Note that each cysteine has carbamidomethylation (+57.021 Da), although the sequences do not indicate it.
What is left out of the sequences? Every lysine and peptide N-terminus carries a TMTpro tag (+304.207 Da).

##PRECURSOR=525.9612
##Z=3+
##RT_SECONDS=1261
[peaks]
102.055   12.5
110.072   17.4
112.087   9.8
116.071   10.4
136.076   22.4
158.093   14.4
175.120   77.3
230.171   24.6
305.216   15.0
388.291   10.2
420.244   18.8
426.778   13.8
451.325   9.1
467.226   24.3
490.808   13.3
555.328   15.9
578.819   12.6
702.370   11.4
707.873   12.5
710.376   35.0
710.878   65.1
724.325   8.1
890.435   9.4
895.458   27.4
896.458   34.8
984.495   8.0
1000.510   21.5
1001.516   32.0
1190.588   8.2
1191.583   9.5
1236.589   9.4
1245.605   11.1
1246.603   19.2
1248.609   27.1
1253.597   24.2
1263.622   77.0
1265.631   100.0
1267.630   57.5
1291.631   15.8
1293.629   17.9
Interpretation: DKQEYER
Match probability: 99%
Mods: only the fixed ones; Calculated mass: 1574.8550 Da; Precursor error: +4.3 ppm; Share of listed intensity explained: 27%; From protein: Complement factor H (Cfh, P06909); Species: Mus musculus
Assigned peaks: 102.06: Imm-E, 112.09: Imm-R-NH3, 136.08: Imm-Y, 158.09: y1-NH3, 175.12: y1, 305.22: whole tag, 420.24: b1, 426.78: b2++, 467.23: y3, 490.81: b3++, 555.33: b4++, 578.82: y6++, 724.33: y5

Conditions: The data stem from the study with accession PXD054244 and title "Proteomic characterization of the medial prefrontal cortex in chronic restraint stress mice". The biological source of the sample is Mus musculus. Recorded for this sample: material: medial prefrontal cortex. Protein digestion was performed with trypsin. Tandem mass spectra were obtained on Orbitrap Fusion Lumos.